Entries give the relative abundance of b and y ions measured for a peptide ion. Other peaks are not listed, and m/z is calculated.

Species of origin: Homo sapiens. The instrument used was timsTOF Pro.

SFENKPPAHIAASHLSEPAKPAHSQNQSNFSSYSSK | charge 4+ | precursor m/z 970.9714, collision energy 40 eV
235.108 57 b2+
364.150 21 b3+
478.193 100 b4+
503.727 9 y9++
504.749 49 b9++
561.291 61 b10++
571.272 17 y5+
606.288 43 b5+
632.328 21 b12++
658.304 30 y6+
675.844 52 b13++
703.341 11 b6+
732.323 14 y13++
800.394 10 b7+
800.853 31 y14++
800.915 60 b15++
805.373 50 y7+
884.898 31 y16++
908.952 23 b17++
919.416 10 y8+
948.945 19 y17++
984.464 35 y18++
1032.990 47 y19++
1057.045 10 b20++
1097.512 21 y20++
1141.028 50 y21++
1197.570 32 y22++
1209.619 36 b23++
1248.549 10 y11+
1266.099 21 y23++
1463.640 21 y13+

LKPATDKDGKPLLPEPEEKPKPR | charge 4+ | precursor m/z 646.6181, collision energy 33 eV
242.186 41 b2+
249.163 75 y4++
272.172 26 y2+
377.732 37 y6++
400.267 15 y3+
442.253 25 y7++
463.751 14 b9++
490.780 77 y8++
497.319 55 y4+
527.798 26 b10++
555.301 26 y9++
603.828 100 y10++
625.414 46 y5+
660.370 35 y11++
689.409 41 b13++
716.912 48 y12++
754.446 39 b7+
754.457 37 y6+
765.438 90 y13++
857.996 31 y15++
883.500 14 y7+
915.504 54 b17++
915.510 27 y16++
979.557 15 y17++
980.552 41 y8+
1054.589 29 b10+
1087.594 24 y19++
1206.648 57 y10+

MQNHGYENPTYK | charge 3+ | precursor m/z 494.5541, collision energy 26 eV
310.176 54 y2+
411.224 28 y3+
430.671 56 b7++
508.277 47 y4+
536.219 100 b9++
554.757 67 y9++
568.230 46 b5+
611.778 35 y10++
622.320 20 y5+
675.807 61 y11++
731.293 42 b6+
751.362 20 y6+
860.336 9 b7+
974.378 37 b8+

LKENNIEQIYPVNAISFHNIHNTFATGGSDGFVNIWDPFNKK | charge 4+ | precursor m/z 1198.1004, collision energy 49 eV
485.254 32 b8++
599.315 42 b5+
633.372 30 y5+
712.399 12 b6+
732.885 54 y12++
748.399 62 y6+
934.478 59 y7+
1158.058 27 y21++
1169.613 100 b20++

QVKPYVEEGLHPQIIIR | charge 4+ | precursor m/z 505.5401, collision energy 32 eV
288.203 2 y2+
308.676 2 b5++
356.229 7 b3+
370.245 9 y6++
401.287 29 y3+
438.774 12 y7++
453.282 8 b4+
514.371 15 y4+
523.827 21 y9++
588.348 14 y10++
616.345 9 b5+
642.430 26 y5+
652.870 4 y11++
702.404 8 y12++
715.414 4 b6+
739.482 100 y6+
876.541 10 y7+
989.625 4 y8+
1046.647 11 y9+
1175.690 6 y10+

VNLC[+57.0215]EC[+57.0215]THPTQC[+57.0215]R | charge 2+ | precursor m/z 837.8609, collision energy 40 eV
214.119 38 b2+
327.203 23 b3+
335.150 27 y2+
463.208 15 y3+
487.233 17 b4+
564.256 25 y4+
616.276 28 b5+
661.309 100 y5+
776.307 14 b6+
798.368 44 y6+
877.354 12 b7+
899.415 5 y7+
1014.413 20 b8+
1059.446 24 y8+
1188.488 22 y9+
1348.519 11 y10+
1461.603 13 y11+

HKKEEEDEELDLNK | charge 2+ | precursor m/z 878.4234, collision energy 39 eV
266.161 75 b2+
489.267 100 y4+
523.299 30 b4+
602.351 32 y5+
652.341 14 b5+
731.393 77 y6+
860.436 82 y7+
975.463 14 y8+
1104.505 30 y9+
1362.591 17 y11+
1490.686 35 y12+
1495.691 15 b12+

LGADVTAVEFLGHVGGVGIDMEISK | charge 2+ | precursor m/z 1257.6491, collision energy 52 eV
234.145 42 y2+
607.312 15 y5+
628.330 95 b7+
722.339 46 y6+
727.398 100 b8+
991.513 15 y9+
1003.509 34 b10+
1105.556 34 y11+
1173.615 17 b12+
1341.683 15 y13+
1398.705 37 y14+

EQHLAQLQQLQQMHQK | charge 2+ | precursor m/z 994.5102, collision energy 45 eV
258.108 27 b2+
275.171 54 y2+
395.167 88 b3+
412.230 66 y3+
508.251 59 b4+
543.271 71 y4+
579.289 69 b5+
671.329 26 y5+
707.347 100 b6+
799.388 15 y6+
820.431 57 b7+
912.472 27 y7+
948.490 11 b8+
1040.531 29 y8+
1076.548 14 b9+
1168.589 30 y9+
1281.673 39 y10+
1576.790 12 b13+

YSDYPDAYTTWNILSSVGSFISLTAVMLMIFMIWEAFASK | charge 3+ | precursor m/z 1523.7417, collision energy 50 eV
234.145 52 y2+
262.147 80 y5++
305.182 100 y3+
452.250 90 y4+
523.287 52 y5+
529.193 90 b4+
652.330 87 y6+
812.310 30 b7+
838.409 70 y7+
951.493 20 y8+
975.373 42 b8+
1076.421 16 b9+
1082.534 57 y9+
1229.602 16 y10+
1342.686 38 y11+
1346.701 35 y24++

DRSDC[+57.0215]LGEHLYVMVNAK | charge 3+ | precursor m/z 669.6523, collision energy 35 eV
332.193 63 y3+
474.194 65 b4+
535.720 53 b9++
537.792 72 y9++
592.262 38 b10++
634.225 46 b5+
661.370 37 y6+
673.793 66 b11++
723.328 68 b12++
747.309 31 b6+
767.381 20 y13++
788.848 100 b13++
804.331 53 b7+
824.433 65 y7+
824.895 21 y14++
838.382 52 b14++
895.403 25 b15++
933.373 30 b8+
937.518 13 y8+
1070.432 24 b9+

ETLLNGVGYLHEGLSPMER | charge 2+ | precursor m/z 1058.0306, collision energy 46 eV
304.162 68 y2+
344.182 53 b3+
532.255 32 y4+
571.309 56 b5+
619.287 63 y5+
784.420 28 b8+
789.392 52 y7+
1055.494 42 y9+
1060.567 100 b10+
1168.578 23 y10+
1326.669 11 b12+
1388.663 27 y12+

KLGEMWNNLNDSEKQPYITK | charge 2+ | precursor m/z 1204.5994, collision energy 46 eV
248.160 100 y2+
361.245 60 y3+
428.250 11 b4+
524.308 50 y4+
559.291 21 b5+
621.361 55 y5+
859.413 36 b7+
877.514 25 y7+
1086.540 31 b9+
1093.589 54 y9+
1208.616 20 y10+